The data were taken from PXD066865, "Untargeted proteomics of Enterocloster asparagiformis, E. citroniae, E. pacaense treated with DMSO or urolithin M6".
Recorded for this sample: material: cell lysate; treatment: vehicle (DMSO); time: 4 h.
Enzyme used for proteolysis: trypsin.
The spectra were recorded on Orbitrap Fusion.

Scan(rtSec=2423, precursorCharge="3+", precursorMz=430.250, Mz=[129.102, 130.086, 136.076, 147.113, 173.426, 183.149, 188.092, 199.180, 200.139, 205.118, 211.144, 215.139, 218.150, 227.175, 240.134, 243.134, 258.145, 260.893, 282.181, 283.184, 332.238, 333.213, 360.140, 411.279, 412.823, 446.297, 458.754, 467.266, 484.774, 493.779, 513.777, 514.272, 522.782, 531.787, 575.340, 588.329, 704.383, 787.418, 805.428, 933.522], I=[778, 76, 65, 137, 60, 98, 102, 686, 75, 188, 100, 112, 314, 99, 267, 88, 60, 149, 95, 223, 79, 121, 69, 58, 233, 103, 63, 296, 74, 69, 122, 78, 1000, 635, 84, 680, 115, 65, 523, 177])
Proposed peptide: LIEKTEELK[Carboxymethyl]K
Probability: 0.75
Fragment assignments:
  147.113 y1
  333.213 y2
  446.297 y3
  575.340 y4
  704.383 y5
  805.428 y6
  933.522 y7
  467.266 y7++
  531.787 y8++
  588.329 y9++
  227.175 b2
  129.102 y1-H2O
  130.086 y1-NH3
  215.139 y3-NH3++
  787.418 y6-H2O
  458.754 y7-NH3++
  522.782 y8-H2O++
  199.180 a2
  240.134 int(EK-H2O)
  243.134 int(IE)
  258.145 int(EK)
  360.140 int(TEE)